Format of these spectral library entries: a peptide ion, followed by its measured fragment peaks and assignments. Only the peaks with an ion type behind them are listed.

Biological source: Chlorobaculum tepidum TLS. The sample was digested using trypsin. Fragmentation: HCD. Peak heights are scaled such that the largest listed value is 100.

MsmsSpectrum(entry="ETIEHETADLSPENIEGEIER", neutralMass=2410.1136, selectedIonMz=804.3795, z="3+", peaks=[(341.146,39,"int(PEN)"),(417.245,24,"y3"),(593.292,27,"y10(2+)"),(603.310,85,"y5"),(732.352,100,"y6"),(739.325,25,"b6"),(845.437,35,"y7"),(893.400,24,"b8-H2O"),(959.479,82,"y8"),(1008.427,31,"b9-H2O"),(1026.437,73,"b9"),(1088.523,29,"y9"),(1139.521,30,"b10"),(1185.572,78,"y10"),(1208.544,24,"b11-H2O"),(1226.554,25,"b11")])
Est. probability: 0.99

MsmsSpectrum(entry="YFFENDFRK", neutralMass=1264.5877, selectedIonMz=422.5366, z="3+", peaks=[(225.645,7,"y3(2+)"),(249.123,66,"int(FE-CO)"),(267.149,69,"int(FF-CO)"),(277.118,23,"int(FE)"),(283.144,65,"a2"),(286.188,5,"y2-NH3"),(293.129,5,"b2-H2O"),(295.145,13,"int(FF)"),(303.214,12,"y2"),(304.177,5,"int(FR)"),(311.139,11,"b2"),(340.180,11,"y5(2+)"),(395.696,27,"y6-H2O(2+)"),(404.701,8,"y6(2+)"),(433.255,8,"y3-NH3"),(450.282,97,"y3"),(478.235,20,"y7(2+)"),(533.247,5,"int(NDFR)"),(565.310,27,"y4"),(662.327,15,"y5-NH3"),(679.352,76,"y5"),(790.384,18,"y6-H2O"),(791.371,19,"y6-NH3"),(808.394,100,"y6"),(955.463,24,"y7")])
Est. probability: 0.99

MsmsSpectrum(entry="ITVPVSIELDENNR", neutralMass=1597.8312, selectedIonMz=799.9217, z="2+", peaks=[(187.144,12,"a2"),(197.128,54,"b2-H2O"),(215.139,14,"b2"),(284.161,15,"int(PVS)"),(296.197,9,"b3-H2O"),(532.247,16,"y4"),(643.324,13,"y11(2+)"),(647.271,10,"y5"),(760.361,21,"y6"),(889.399,33,"y7"),(1002.493,18,"y8"),(1089.517,79,"y9"),(1188.580,18,"y10"),(1285.638,100,"y11")])
Est. probability: 0.99

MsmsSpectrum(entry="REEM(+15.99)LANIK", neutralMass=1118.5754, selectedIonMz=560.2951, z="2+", peaks=[(260.196,11,"y2"),(281.618,4,"b4(2+)"),(338.160,4,"b5(2+)"),(357.214,3,"y3-NH3"),(373.679,5,"b6(2+)"),(374.240,4,"y3"),(387.199,2,"a3"),(415.194,3,"b3"),(528.296,100,"parent-CH4SO(2+)"),(551.289,2,"parent-H2O(2+)"),(551.782,5,"parent-NH3(2+)"),(562.229,11,"b4"),(611.315,5,"b5-CH4SO"),(647.318,4,"a5"),(675.313,15,"b5"),(682.352,13,"b6-CH4SO"),(718.354,3,"a6"),(746.350,16,"b6"),(796.395,35,"b7-CH4SO"),(832.398,3,"a7"),(843.368,3,"b7-NH3"),(860.393,40,"b7"),(909.478,10,"b8-CH4SO"),(945.481,13,"a8"),(973.477,9,"b8")])
Est. probability: 0.99